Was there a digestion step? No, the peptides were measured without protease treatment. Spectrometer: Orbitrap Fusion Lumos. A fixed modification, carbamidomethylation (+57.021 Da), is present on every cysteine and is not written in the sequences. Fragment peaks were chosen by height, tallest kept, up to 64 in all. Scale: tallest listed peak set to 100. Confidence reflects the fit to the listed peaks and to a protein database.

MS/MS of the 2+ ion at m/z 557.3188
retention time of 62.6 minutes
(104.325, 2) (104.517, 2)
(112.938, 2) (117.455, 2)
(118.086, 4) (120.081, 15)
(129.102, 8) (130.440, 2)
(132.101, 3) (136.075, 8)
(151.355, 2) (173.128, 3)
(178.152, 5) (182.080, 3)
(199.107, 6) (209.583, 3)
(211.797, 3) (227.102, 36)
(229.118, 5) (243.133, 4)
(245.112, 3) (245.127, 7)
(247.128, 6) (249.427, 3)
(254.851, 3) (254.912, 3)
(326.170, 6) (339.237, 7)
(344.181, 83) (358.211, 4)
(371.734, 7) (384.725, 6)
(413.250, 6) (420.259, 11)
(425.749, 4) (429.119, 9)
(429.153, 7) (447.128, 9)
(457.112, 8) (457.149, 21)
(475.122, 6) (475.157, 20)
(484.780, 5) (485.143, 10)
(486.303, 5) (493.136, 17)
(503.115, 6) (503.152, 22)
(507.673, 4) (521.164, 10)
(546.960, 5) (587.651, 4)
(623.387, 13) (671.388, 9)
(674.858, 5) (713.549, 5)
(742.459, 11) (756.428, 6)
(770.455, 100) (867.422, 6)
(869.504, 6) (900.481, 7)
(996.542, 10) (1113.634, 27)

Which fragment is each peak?
b7 (770.455); y3 (344.181); int PE (227.102); precursor (1113.634); immonium F (120.081); int PIKNAV (623.387); a7 (742.459); b9 (996.542); b6 (671.388); int PIK (339.237); b2 (245.127); int KNAV (413.250); int PE-28 (199.107); y3-18 (326.170); y8 (869.504); y7 (756.428); y2 (247.128); y2-18 (229.118); b4 (486.303); b8-17^2 (425.749); b3 (358.211); y1 (118.086)

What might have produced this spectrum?
FPIKNAVPEV
Estimated confidence: 99%
Also possible: none close

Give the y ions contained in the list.
y1, y2, y3, y7 and y8.

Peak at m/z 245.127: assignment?
Assignment for m/z 245.127: b2, i.e. the first 2 residues (FP), charge 1+.

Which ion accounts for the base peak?
The peak at m/z 770.455 is the ion b7, which here means the first 7 residues (FPIKNAV), charge 1+.

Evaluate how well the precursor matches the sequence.
By calculation the m/z is 557.3188, which means an error of 0.0 ppm.